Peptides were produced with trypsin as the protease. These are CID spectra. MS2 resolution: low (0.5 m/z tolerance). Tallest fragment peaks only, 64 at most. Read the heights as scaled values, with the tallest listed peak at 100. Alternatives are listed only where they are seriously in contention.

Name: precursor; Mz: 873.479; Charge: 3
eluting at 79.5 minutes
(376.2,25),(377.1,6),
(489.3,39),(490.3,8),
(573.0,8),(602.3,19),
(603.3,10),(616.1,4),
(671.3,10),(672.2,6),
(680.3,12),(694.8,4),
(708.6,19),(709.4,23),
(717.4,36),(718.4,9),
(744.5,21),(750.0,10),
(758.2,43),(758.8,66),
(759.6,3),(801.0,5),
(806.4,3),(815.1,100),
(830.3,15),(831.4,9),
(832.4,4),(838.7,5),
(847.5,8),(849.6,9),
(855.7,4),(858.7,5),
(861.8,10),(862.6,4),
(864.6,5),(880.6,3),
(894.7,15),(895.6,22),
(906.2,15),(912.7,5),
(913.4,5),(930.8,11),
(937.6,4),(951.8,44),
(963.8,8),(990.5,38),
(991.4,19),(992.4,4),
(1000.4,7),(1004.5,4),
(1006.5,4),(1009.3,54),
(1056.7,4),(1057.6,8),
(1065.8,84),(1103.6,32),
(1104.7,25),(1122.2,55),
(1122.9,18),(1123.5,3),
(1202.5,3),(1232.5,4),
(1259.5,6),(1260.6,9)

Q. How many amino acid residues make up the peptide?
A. 18 residues in total.

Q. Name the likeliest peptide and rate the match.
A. (+229.16)-IYHC(+57.02)NINSQGVIC(+57.02)LDILK(+229.16)
How sure: high, 99%
Alternatives: n/a

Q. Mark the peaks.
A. y1 = 376.2 | y1 13C = 377.1 | y2 = 489.3 | y2 13C = 490.3 | y3 = 602.3 | y3 13C = 603.3 | b8++ = 616.1 | b9-H2O++ = 671.3 | b9++ = 680.3 | y10++ = 694.8 | b10++ = 708.6 | y4 = 717.4 | y4 13C = 718.4 | b11++ = 758.8 | b12++ = 815.1 | y5 = 830.3 | y5 13C = 831.4 | b13++ = 894.7 | b14++ = 951.8 | y6 = 990.5 | y6 13C = 991.4 | b15++ = 1009.3 | b16++ = 1065.8 | y7 = 1103.6 | y7 13C = 1104.7 | b17++ = 1122.2 | y8 = 1202.5

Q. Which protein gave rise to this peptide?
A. Ubiquitin-conjugating enzyme E2 E1 (Ube2e1, P52482), residues 119 to 136; it is shared, with other genes numbering 2.

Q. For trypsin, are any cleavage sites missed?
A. Count: 0.

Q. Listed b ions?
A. b8, b9, b10, b11, b12, b13, b14, b15, b16 and b17.

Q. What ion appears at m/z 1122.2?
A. At m/z 1122.2: b17++, corresponding to the first 17 residues (IYHCNINSQGVICLDIL), charge 2+.